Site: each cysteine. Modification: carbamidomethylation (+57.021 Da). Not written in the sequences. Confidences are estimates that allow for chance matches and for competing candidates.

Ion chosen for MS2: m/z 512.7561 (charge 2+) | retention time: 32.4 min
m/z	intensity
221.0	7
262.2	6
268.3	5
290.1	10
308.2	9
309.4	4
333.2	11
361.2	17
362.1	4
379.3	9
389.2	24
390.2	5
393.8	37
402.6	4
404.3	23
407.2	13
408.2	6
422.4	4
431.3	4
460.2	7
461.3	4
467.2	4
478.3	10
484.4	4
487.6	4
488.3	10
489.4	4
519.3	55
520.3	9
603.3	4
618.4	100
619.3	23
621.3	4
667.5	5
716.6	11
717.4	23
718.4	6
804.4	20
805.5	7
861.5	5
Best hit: YGSVVDAASR (very high, 99%)
Precursor mass error: -0.9 ppm; Explained intensity: 83%; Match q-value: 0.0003; Measured neutral mass: 1023.498 Da
Fragment ions: b2 at 221.0; y2 at 262.2; b3-H2O at 290.1; b3 at 308.2; y3 at 333.2; a4 at 379.3; b4-H2O at 389.2; y8-H2O^2 at 393.8; y4 at 404.3; b4 at 407.2; y9^2 at 431.3; a5 at 478.3; b5-H2O at 488.3; b5-H2O iso1 at 489.4; y5 at 519.3; y5 iso1 at 520.3; b6-H2O at 603.3; y6 at 618.4; y6 iso1 at 619.3; b6 at 621.3; y7 at 717.4; y7 iso1 at 718.4; y8 at 804.4; y8 iso1 at 805.5; y9 at 861.5

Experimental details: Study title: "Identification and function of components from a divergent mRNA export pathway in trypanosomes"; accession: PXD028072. The sample is from Trypanosoma cruzi Dm28c. Protease: trypsin. The mass spectrometer was LTQ Orbitrap XL ETD. Fragment masses are of low resolution, good to about 0.5 m/z.